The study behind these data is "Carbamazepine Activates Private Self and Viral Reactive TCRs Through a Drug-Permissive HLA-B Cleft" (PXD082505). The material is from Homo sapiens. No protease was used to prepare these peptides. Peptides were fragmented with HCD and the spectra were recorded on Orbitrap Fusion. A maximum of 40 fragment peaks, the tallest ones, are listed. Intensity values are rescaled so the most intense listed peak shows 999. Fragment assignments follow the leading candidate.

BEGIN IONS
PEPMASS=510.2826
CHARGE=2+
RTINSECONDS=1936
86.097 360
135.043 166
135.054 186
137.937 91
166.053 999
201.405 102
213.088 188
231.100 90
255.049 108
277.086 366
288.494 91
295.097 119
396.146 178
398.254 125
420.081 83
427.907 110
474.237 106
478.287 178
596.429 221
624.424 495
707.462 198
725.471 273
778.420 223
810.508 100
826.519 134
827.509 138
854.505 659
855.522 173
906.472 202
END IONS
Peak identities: {"imm. L/I": 86.097, "y1": 166.053, "y2-CH4SO": 231.100, "y2-H2O": 277.086, "y2": 295.097, "y3": 396.146, "b3": 398.254, "prec-CH4SO 2+": 478.287, "a5": 596.429, "b5": 624.424, "b6-H2O": 707.462, "b6": 725.471, "y6": 778.420, "a7": 826.519, "b7": 854.505, "y7": 906.472}
Interpretation: IQRLITEM[Oxidation]
Chance of being right: 99%
PTMs: oxidation on M8; Monoisotopic mass: 1018.5481 Da; Precursor mass error: +2.5 ppm; Intensity explained: 75%; Backbone bonds with an ion: 6 of 7; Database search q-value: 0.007; Protein match: Coiled-coil domain-containing protein 14 (CCDC14, Q49A88); Residues: 453-460; Residues the ladder does not order: none